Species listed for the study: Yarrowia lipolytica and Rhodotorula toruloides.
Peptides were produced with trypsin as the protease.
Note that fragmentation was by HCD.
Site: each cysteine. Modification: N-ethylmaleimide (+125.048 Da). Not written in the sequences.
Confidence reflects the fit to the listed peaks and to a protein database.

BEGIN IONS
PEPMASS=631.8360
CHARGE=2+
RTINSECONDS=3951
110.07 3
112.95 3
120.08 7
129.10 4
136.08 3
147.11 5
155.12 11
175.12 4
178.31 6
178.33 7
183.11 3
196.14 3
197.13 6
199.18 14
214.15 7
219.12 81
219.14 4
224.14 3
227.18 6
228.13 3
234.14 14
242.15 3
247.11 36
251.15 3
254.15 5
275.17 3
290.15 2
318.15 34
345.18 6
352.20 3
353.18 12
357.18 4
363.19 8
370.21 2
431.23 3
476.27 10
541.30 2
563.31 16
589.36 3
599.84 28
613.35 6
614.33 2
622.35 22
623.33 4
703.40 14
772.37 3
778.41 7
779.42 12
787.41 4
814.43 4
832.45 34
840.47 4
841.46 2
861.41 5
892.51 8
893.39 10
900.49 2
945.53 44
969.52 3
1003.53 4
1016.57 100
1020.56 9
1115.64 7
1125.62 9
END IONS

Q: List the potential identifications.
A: {"M(ox)VALENILESK": "99%"}

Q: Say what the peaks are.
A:
mz,ion
129.10,y1-H2O
147.11,y1
183.11,b2-CH4SO
199.18,internal IL-CO
219.12,a2
227.18,internal IL
228.13,internal NI
234.14,y2
247.11,b2
254.15,b3-CH4SO
290.15,a3
318.15,b3
345.18,y3-H2O
357.18,internal LEN
363.19,y3
431.23,b4
476.27,y4
589.36,y5
599.84,precursor-CH4SO^2+
623.33,precursor-NH3^2+
703.40,y6
787.41,b7
814.43,y7-H2O
832.45,y7
900.49,b8
945.53,y8
1016.57,y9
1115.64,y10

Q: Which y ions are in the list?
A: y1, y2, y3, y4, y5, y6, y7, y8, y9 and y10.